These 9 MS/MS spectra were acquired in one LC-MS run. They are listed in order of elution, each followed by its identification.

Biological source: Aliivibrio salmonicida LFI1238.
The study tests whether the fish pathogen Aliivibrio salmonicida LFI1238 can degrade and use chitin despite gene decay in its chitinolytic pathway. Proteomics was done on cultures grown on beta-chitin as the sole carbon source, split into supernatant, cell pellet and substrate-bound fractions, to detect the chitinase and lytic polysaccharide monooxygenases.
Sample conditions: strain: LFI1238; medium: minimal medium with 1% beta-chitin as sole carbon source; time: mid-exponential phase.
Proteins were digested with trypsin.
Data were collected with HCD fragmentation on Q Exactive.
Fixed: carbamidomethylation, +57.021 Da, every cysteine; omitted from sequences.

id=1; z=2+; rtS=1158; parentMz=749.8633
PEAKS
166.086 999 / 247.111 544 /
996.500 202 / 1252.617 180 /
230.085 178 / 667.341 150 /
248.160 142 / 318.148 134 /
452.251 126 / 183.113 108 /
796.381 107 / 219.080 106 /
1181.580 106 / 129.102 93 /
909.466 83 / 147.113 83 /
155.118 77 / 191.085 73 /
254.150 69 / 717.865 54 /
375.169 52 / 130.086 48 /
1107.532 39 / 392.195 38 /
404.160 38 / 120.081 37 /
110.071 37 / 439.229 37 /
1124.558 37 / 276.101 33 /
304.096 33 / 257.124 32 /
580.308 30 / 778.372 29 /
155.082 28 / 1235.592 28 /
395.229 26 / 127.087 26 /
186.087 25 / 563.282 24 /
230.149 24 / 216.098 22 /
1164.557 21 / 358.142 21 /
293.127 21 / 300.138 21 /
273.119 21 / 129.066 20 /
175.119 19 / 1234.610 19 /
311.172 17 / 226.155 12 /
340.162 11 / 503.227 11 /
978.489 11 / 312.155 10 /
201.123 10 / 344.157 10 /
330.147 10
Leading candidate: VM[Oxidation]AGQSLESQGFTK, 99%
Mass error: -0.9 ppm
Explained peaks:
mz,ion
147.113,y1
248.160,y2
395.229,y3
452.251,y4
580.308,y5
667.341,y6
796.381,y7
909.466,y8
996.500,y9
1124.558,y10
1181.580,y11
1252.617,y12
247.111,b2
318.148,b3
375.169,b4
503.227,b5
129.102,y1-H2O
130.086,y1-NH3
230.149,y2-H2O
563.282,y5-NH3
778.372,y7-H2O
978.489,y9-H2O
1107.532,y10-NH3
1164.557,y11-NH3
1234.610,y12-H2O
1235.592,y12-NH3
183.113,b2-CH4SO
254.150,b3-CH4SO
300.138,b3-H2O
311.172,b4-CH4SO
439.229,b5-CH4SO
717.865,precursor-CH4SO 2+
129.066,int(AG)
186.087,int(GQ)
191.085,int(M[Oxidation]A-CO)
201.123,int(SL)
216.098,int(QS)
219.080,int(M[Oxidation]A)
257.124,int(AGQ)
273.119,int(GQS)
276.101,int(M[Oxidation]AG)
344.157,int(AGQS)
404.160,int(M[Oxidation]AGQ)
120.081,imm F

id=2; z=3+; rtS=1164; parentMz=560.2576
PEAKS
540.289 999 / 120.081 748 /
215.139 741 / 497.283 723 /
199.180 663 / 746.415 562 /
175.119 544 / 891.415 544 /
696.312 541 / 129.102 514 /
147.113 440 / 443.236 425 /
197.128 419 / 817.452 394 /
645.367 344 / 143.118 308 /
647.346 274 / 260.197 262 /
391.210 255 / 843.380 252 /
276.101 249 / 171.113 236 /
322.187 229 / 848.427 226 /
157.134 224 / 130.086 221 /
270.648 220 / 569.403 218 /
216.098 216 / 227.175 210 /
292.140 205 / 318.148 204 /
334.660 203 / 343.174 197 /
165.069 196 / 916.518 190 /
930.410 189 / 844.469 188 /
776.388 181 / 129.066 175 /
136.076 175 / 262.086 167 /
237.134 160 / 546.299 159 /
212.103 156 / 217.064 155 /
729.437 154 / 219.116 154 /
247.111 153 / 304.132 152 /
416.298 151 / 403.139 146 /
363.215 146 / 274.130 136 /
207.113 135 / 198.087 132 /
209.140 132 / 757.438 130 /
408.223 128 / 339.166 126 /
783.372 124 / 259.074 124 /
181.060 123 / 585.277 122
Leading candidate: GPHVPNM[Oxidation]SFCQNFK, 90%
Mass error: +7.0 ppm
Explained peaks:
mz,ion
147.113,y1
408.223,y3
696.312,y5
843.380,y6
930.410,y7
292.140,b3
391.210,b4
129.102,y1-H2O
130.086,y1-NH3
274.130,b3-H2O
585.277,b6-NH3
363.215,a4
120.081,imm F
Further peaks fit a co-eluting peptide: EINTGVM[Oxidation]VATGGDLKR (3+, m/z 559.63): y1 175.119, y3 416.298, y6 645.367, y7 746.415, y8 817.452, y9 916.518

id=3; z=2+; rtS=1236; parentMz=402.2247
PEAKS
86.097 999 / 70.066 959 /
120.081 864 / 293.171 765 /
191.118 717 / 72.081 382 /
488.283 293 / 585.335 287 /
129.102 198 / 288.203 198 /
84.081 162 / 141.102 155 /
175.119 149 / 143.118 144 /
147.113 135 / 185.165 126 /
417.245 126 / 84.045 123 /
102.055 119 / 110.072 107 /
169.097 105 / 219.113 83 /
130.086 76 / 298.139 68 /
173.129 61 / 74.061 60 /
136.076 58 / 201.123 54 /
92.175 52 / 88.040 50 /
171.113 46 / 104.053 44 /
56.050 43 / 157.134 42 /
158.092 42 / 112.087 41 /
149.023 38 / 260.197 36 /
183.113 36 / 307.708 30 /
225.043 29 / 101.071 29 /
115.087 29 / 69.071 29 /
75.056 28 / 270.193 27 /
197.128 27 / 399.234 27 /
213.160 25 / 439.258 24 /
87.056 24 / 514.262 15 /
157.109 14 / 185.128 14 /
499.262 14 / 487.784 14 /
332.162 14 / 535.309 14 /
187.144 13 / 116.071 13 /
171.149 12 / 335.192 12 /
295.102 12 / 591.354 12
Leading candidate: AFPAEIR, 99%
Mass error: +1.4 ppm
Explained peaks:
mz,ion
175.119,y1
288.203,y2
417.245,y3
488.283,y4
585.335,y5
293.171,y5 2+
219.113,b2
157.109,y1-H2O
158.092,y1-NH3
270.193,y2-H2O
399.234,y3-H2O
191.118,a2
141.102,int(PA-CO)
169.097,int(PA)
298.139,int(PAE)
70.066,imm P
84.045,imm E-H2O
86.097,imm L/I
102.055,imm E
112.087,imm R-NH3
120.081,imm F

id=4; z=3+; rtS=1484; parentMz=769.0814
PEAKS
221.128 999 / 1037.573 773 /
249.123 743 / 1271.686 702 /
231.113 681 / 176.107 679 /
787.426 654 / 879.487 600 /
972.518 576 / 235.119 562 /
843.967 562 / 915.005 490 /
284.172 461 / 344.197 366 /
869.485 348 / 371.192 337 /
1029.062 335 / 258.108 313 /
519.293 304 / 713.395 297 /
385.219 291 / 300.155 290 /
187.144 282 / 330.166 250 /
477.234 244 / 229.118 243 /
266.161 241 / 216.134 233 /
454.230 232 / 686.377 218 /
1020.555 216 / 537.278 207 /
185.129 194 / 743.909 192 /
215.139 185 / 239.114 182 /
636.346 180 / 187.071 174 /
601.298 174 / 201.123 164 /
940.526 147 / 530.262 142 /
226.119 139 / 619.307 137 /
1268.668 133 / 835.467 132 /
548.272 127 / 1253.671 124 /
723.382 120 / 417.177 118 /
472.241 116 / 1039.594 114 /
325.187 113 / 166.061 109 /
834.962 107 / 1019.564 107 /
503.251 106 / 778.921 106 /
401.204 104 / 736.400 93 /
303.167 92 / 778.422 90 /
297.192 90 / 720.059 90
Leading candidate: FTLDAALSSKPHPAGVGSALTHK, 99%
Mass error: -0.1 ppm
Explained peaks:
mz,ion
284.172,y2
385.219,y3
713.395,y7
869.485,y9
940.526,y10
1037.573,y11
519.293,y11 2+
1271.686,y13
636.346,y13 2+
743.909,y15 2+
787.426,y16 2+
843.967,y17 2+
879.487,y18 2+
915.005,y19 2+
972.518,y20 2+
1029.062,y21 2+
686.377,y21 3+
720.059,y22 3+
249.123,b2
477.234,b4
548.272,b5
619.307,b6
1268.668,b12
266.161,y2-H2O
1019.564,y11-H2O
1020.555,y11-NH3
1253.671,y13-H2O
778.422,y16-H2O 2+
834.962,y17-H2O 2+
231.113,b2-H2O
344.197,b3-H2O
530.262,b5-H2O
601.298,b6-H2O
221.128,a2
185.129,int(AL)
187.071,int(DA)
187.144,int(TL-CO)
201.123,int(LS)
215.139,int(TL)
216.134,int(SK)
226.119,int(PAG)
229.118,int(LD)
235.119,int(PH)
239.114,int(TH)
258.108,int(DAA)
300.155,int(LDA)
303.167,int(SSK)
325.187,int(PAGV)
330.166,int(TLD)
371.192,int(LDAA)
401.204,int(TLDA)
778.921,y16-H2O 2+ 13C
835.467,y17-H2O 2+ 13C

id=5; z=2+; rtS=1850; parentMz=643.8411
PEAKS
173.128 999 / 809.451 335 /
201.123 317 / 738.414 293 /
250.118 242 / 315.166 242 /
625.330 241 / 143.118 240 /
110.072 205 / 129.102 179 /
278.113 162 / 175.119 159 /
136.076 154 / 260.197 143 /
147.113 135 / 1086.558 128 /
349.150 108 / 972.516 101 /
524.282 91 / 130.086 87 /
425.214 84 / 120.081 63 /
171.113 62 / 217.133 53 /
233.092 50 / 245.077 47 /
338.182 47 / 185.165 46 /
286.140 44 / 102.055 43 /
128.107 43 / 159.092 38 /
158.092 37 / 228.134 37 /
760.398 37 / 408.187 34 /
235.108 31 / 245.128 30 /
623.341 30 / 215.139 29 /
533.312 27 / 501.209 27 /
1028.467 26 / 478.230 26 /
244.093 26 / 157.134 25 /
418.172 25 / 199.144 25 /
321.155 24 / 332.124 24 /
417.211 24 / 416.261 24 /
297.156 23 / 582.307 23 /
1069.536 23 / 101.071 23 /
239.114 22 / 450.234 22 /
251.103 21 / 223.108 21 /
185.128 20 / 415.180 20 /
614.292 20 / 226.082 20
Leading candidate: SINYALTVSYR, 99%
Mass error: +0.8 ppm
Explained peaks:
mz,ion
175.119,y1
338.182,y2
425.214,y3
524.282,y4
625.330,y5
738.414,y6
809.451,y7
972.516,y8
1086.558,y9
201.123,b2
315.166,b3
478.230,b4
158.092,y1-NH3
321.155,y2-NH3
408.187,y3-NH3
1069.536,y9-NH3
297.156,b3-H2O
173.128,a2
450.234,a4
157.134,int(AL-CO)
185.128,int(AL)
215.139,int(LT)
223.108,int(SY-CO)
228.134,int(IN)
233.092,int(SY-H2O)
235.108,int(YA)
250.118,int(NY-CO)
251.103,int(SY)
278.113,int(NY)
349.150,int(NYA)
136.076,imm Y

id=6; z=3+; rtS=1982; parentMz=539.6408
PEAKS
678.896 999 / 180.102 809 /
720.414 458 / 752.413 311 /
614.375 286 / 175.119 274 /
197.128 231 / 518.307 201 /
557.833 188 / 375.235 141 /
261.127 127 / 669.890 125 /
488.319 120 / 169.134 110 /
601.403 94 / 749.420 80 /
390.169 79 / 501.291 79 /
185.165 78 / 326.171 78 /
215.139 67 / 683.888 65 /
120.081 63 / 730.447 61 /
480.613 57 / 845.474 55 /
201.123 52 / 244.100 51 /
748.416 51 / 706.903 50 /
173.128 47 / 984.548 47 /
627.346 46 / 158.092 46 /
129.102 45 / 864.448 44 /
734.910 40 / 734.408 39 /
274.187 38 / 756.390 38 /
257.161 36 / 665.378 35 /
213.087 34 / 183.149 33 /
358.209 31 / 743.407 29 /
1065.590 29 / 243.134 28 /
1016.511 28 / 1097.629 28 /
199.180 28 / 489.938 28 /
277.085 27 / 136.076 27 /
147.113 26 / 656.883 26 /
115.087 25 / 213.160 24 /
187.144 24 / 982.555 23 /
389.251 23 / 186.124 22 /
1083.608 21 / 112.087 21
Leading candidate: LM[Oxidation]EIIRDELITVR, 99%
Mass error: +2.4 ppm
Explained peaks:
mz,ion
175.119,y1
274.187,y2
375.235,y3
488.319,y4
601.403,y5
730.447,y6
845.474,y7
501.291,y8 2+
557.833,y9 2+
614.375,y10 2+
678.896,y11 2+
752.413,y12 2+
261.127,b2
390.169,b3
1016.511,b8
158.092,y1-NH3
257.161,y2-NH3
358.209,y3-NH3
984.548,y8-NH3
1097.629,y9-NH3
669.890,y11-H2O 2+
720.414,y12-CH4SO 2+
743.407,y12-H2O 2+
197.128,b2-CH4SO
326.171,b3-CH4SO
1065.590,b9-CH4SO
518.307,precursor-CH4SO 3+
173.128,int(TV-CO)
187.144,int(IT-CO)
201.123,int(TV)
215.139,int(IT)
243.134,int(EI)
277.085,int(M[Oxidation]E)
112.087,imm R-NH3

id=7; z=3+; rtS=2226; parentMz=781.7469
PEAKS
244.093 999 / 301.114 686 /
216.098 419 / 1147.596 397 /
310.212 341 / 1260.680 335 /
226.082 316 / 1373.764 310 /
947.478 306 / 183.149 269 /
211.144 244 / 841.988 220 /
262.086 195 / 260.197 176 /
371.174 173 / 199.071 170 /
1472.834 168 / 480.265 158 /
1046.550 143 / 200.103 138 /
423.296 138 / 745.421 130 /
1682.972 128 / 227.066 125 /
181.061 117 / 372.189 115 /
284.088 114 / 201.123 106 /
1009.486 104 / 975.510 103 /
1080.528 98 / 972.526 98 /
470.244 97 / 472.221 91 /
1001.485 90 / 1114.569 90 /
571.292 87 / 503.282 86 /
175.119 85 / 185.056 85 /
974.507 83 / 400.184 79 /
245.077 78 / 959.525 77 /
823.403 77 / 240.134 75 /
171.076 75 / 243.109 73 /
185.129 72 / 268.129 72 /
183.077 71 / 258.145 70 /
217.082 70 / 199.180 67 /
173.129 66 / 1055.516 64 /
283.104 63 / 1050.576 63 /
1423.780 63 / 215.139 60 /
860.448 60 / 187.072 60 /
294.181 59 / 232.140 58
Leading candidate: NEGVTCPIVILTVSDNKQDIK, 99%
Mass error: +1.6 ppm
Explained peaks:
mz,ion
260.197,y2
503.282,y4
745.421,y6
860.448,y7
947.478,y8
1046.550,y9
1147.596,y10
1260.680,y11
1373.764,y12
1472.834,y13
1682.972,y15
841.988,y15 2+
972.526,y17 2+
1050.576,y19 2+
244.093,b2
301.114,b3
400.184,b4
226.082,b2-H2O
227.066,b2-NH3
283.104,b3-H2O
284.088,b3-NH3
216.098,a2
372.189,a4
173.129,int(VT-CO)
183.149,int(PI-CO)
187.072,int(EG)
201.123,int(VT)
211.144,int(PI)
215.139,int(LT)
240.134,int(GVT-H2O)
258.145,int(GVT)
262.086,int(TC)
310.212,int(PIV)
371.174,int(CPI)
423.296,int(PIVI)
470.244,int(CPIV)
472.221,int(TCPI)

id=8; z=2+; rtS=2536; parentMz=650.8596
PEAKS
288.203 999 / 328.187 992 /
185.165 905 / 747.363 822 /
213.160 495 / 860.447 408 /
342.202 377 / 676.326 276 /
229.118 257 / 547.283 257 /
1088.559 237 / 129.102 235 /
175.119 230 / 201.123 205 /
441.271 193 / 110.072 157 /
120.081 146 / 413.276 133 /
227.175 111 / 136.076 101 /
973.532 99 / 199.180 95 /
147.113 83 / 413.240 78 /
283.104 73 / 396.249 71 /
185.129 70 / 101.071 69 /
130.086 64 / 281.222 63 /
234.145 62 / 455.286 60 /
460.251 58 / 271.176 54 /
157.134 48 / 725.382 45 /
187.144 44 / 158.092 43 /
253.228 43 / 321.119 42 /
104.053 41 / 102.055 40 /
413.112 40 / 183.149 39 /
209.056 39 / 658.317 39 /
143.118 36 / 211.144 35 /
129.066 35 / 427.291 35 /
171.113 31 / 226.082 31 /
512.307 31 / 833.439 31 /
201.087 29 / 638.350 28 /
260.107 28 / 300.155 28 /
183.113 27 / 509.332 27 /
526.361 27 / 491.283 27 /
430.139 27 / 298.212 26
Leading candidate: VLDLLAESGDLR, 99%
Mass error: +0.9 ppm
Explained peaks:
mz,ion
175.119,y1
288.203,y2
460.251,y4
547.283,y5
676.326,y6
747.363,y7
860.447,y8
973.532,y9
1088.559,y10
213.160,b2
328.187,b3
441.271,b4
158.092,y1-NH3
271.176,y2-NH3
658.317,y6-H2O
185.165,a2
413.276,a4
157.134,int(LA-CO)
185.129,int(LA)
199.180,int(LL-CO)
201.087,int(AE)
201.123,int(LD-CO)
227.175,int(LL)
229.118,int(LD)
298.212,int(LLA)
342.202,int(LDL)
413.240,int(DLLA)
455.286,int(LDLL)
102.055,imm E

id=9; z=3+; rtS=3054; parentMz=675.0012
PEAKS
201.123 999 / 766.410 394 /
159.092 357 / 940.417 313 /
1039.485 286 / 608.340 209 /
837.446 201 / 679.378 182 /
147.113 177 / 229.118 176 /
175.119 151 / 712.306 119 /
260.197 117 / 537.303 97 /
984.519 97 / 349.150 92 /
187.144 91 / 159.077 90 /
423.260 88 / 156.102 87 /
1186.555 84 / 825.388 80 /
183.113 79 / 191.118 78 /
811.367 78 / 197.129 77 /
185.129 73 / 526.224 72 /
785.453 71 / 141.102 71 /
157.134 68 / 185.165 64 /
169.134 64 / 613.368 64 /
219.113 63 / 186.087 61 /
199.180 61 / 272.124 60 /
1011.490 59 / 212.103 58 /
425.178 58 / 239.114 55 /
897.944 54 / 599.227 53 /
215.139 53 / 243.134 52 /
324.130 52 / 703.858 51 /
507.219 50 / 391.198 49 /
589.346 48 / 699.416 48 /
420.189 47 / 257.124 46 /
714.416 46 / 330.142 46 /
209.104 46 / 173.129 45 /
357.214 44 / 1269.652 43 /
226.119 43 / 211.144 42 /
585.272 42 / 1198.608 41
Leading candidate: DIWTTHADVFASAANYLK, 99%
Mass error: -1.4 ppm
Explained peaks:
mz,ion
147.113,y1
260.197,y2
423.260,y3
537.303,y4
608.340,y5
679.378,y6
766.410,y7
837.446,y8
984.519,y9
1198.608,y11
1269.652,y12
703.858,y13 2+
897.944,y16 2+
229.118,b2
825.388,b7
940.417,b8
1039.485,b9
1186.555,b10
201.123,a2
1011.490,a9
159.077,int(AS)
186.087,int(AN)
191.118,int(FA-CO)
209.104,int(HA)
219.113,int(FA)
239.114,int(TH)
257.124,int(AAN)
324.130,int(HAD)
349.150,int(ANY)
391.198,int(NYL)
420.189,int(AANY)
425.178,int(THAD)
159.092,imm W